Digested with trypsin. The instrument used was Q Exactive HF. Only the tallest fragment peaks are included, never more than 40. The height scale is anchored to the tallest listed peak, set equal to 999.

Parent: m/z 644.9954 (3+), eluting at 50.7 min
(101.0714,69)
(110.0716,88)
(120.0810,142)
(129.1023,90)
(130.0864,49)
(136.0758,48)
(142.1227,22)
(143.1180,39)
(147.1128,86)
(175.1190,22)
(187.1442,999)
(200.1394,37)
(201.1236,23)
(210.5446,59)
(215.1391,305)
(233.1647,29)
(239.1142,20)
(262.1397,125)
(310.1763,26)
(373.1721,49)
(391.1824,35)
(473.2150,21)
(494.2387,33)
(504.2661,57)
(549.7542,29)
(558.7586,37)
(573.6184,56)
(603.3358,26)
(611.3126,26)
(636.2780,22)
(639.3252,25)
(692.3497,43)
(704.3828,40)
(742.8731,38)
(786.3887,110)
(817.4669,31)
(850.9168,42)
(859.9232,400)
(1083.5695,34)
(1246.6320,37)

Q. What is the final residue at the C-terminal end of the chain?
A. K (lysine).

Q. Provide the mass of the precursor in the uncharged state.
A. From (m/z − 1.00728) × 3 we get 1931.964 Da.

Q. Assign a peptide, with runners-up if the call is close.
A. TLFSTHYHELTVLEDK
Match probability: 99%

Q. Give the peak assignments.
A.
110.0716	immonium H
120.0810	immonium F
129.1023	y1-H2O
130.0864	y1-NH3
136.0758	immonium Y
147.1128	y1
187.1442	a2
201.1236	int TV
215.1391	b2
239.1142	int TH
262.1397	y2
373.1721	y3-H2O
391.1824	y3
473.2150	int FSTH
494.2387	b8++
504.2661	y4
549.7542	b9-H2O++
558.7586	b9++
573.6184	y14+++
603.3358	y5
611.3126	y15+++
639.3252	prec-NH3+++
692.3497	y11++
704.3828	y6
742.8731	y12++
786.3887	y13++
817.4669	y7
850.9168	y14-H2O++
859.9232	y14++
1083.5695	y9
1246.6320	y10